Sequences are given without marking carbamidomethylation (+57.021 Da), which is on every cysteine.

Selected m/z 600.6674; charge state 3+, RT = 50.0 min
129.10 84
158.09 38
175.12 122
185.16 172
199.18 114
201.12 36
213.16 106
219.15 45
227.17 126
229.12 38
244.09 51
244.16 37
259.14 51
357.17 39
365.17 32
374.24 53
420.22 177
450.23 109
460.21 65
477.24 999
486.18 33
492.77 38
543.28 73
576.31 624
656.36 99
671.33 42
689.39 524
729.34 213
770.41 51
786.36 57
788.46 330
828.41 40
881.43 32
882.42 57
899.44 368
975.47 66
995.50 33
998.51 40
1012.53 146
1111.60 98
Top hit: LDKADINEIVLVGGSTR
Est. probability: 0.99
Chemical formula: C77H134N22O27
Explained intensity: 81%
Cleavages seen: 11 of 16
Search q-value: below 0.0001
Source protein: Chaperone protein dnaK (dnaK, A0T0H7)
Residues: 324-340
Order not fixed by the main ion series: L1-D2, K3-D5, G14-T16
Ions assigned: 175.12 (y1), 420.22 (y4), 477.24 (y5), 576.31 (y6), 689.39 (y7), 788.46 (y8), 229.12 (b2), 543.28 (b5), 656.36 (b6), 770.41 (b7), 899.44 (b8), 450.23 (b8++), 1012.53 (b9), 1111.60 (b10), 158.09 (y1-NH3), 259.14 (y2-NH3), 460.21 (y5-NH3), 881.43 (b8-H2O), 882.42 (b8-NH3), 995.50 (b9-NH3), 201.12 (a2), 185.16 (int(IV-CO)), 213.16 (int(IV)), 244.09 (int(NE)), 357.17 (int(INE))

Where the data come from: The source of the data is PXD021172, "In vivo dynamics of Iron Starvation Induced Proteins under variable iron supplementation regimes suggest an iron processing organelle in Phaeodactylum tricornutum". Sampled organism(s): Phaeodactylum tricornutum. Conditions of this sample: material: cells. The protease used was trypsin. Instrument | Q Exactive Plus.